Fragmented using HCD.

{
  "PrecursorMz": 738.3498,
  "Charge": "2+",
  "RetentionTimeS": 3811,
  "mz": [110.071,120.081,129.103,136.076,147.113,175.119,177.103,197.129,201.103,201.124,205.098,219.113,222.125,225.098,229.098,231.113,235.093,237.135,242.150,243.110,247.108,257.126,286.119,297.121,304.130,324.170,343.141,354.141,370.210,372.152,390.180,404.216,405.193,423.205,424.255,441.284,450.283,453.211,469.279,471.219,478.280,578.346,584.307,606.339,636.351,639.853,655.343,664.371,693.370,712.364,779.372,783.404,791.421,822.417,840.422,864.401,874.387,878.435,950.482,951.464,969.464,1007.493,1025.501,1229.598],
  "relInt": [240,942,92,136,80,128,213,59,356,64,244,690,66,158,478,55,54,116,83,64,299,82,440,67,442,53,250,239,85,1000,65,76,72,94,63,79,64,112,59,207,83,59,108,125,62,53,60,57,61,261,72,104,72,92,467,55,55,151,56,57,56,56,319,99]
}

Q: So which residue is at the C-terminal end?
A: Glutamate [E].

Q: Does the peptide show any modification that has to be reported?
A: Yes. To be listed: acetylation on the N-terminus.

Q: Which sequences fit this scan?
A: (ac)-GFGFGQGAGALVHSE - near certain

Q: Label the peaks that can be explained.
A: y2 (235.093), y3 (372.152), y4 (471.219), y5 (584.307), y6 (655.343), y7 (712.364), y8 (783.404), y9 (840.422), y11 (1025.501), y13 (1229.598), b2 (247.108), b3 (304.130), y3-H2O (354.141), y4-H2O (453.211), y9-H2O (822.417), y11-H2O (1007.493), b2-H2O (229.098), b3-H2O (286.119), b10-H2O (874.387), a2 (219.113), int. FG-CO (177.103), int. FG (205.098), int. HS (225.098), int. VH (237.135), int. GAL (242.150), int. GQG (243.110), int. QGA (257.126), int. VHS (324.170), int. GFGQ (390.180), imm. H (110.071), imm. F (120.081)